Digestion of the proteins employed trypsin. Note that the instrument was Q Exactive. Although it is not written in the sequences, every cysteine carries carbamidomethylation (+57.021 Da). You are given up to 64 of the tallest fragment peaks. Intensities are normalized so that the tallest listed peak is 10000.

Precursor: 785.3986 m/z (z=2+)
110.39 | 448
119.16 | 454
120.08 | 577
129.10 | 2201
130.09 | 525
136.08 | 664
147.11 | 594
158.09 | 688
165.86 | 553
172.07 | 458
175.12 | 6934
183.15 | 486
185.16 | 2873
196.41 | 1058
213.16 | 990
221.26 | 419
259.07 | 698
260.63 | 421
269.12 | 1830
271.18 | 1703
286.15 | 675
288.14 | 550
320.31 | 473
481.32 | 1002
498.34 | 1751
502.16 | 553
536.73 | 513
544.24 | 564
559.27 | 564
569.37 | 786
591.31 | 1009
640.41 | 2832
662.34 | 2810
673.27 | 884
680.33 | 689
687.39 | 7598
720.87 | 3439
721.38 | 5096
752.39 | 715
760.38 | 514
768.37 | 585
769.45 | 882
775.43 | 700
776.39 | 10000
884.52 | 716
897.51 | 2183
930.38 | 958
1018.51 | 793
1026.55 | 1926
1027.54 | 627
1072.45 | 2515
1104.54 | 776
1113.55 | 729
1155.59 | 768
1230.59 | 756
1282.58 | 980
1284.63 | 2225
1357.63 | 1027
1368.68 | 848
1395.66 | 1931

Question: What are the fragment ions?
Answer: y1-NH3 at 158.09, y1 at 175.12, b2-NH3 at 269.12, y2-NH3 at 271.18, b2 at 286.15, y4-NH3 at 481.32, y4 at 498.34, b9(2+) at 536.73, b4 at 544.24, y5 at 569.37, y6 at 640.41, b5 at 673.27, y12(2+) at 720.87, y12(2+)+i at 721.38, y7 at 769.45, prec-H2O(2+) at 776.39, y8 at 897.51, b7 at 930.38, y9 at 1026.55, b9 at 1072.45, y10 at 1155.59, b11 at 1282.58, y11 at 1284.63, b12 at 1395.66

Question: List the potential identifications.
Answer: EREEEQEAAPILR
How sure: 99%

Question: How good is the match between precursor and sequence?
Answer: By calculation the m/z is 785.3970, which means an error of +2.0 ppm.

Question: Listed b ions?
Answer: b2, b4, b5, b7, b9, b11 and b12.

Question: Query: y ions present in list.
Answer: y1, y4, y5, y6, y7, y8, y9, y10, y11 and y12.

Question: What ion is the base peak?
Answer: The ion prec-H2O(2+) gives the peak at m/z 776.39; it corresponds to the whole peptide after loss of water.